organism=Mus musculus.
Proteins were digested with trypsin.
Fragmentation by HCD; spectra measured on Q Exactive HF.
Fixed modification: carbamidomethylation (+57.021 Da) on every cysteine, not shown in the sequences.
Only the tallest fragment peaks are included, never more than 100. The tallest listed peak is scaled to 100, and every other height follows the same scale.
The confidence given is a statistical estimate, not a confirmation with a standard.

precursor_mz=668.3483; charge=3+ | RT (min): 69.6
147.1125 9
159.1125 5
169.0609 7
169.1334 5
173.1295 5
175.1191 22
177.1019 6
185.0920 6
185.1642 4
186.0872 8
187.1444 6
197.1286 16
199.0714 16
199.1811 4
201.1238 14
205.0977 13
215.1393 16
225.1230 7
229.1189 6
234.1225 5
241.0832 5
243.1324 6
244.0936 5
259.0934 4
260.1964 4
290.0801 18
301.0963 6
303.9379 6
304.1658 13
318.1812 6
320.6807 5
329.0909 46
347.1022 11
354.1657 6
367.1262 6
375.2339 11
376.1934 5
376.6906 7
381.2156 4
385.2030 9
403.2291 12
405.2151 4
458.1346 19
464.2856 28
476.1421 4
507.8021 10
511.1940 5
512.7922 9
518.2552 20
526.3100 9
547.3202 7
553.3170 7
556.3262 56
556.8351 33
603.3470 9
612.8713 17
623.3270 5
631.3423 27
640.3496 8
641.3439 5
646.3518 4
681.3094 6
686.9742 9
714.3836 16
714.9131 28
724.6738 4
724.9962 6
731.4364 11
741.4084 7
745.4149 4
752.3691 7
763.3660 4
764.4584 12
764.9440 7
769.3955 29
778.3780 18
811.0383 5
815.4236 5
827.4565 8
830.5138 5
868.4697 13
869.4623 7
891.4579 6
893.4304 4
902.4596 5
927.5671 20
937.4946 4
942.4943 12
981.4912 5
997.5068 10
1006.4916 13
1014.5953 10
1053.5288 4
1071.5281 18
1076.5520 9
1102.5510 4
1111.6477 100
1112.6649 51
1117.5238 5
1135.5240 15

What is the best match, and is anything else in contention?
1. EGCEVGFIPSPVKLDSLR | 99%

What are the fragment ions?
169.0609	b2-H2O
175.1191	y1
304.1658	internal-VGF
318.1812	internal-GFI
329.0909	b3-H2O
347.1022	b3
375.2339	y3
381.2156	internal-PSPV
458.1346	b4-H2O
464.2856	y8++
476.1421	b4
507.8021	y9++
547.3202	y10-H2O++
556.3262	y10++
603.3470	y5
612.8713	y11++
714.9131	y13++
731.4364	y6
764.4584	y14++
830.5138	y7
927.5671	y8
937.4946	y17++
1014.5953	y9
1111.6477	y10

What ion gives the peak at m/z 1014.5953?
The peak at m/z 1014.5953 comes from y9, that is, the last 9 residues (SPVKLDSLR), charge 1+.

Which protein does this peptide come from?
Voltage-dependent L-type calcium channel subunit beta-1 (Cacnb1, Q8R3Z5), residues 152 to 169.

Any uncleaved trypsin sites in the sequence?
1, after K13.

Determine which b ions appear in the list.
b3 and b4.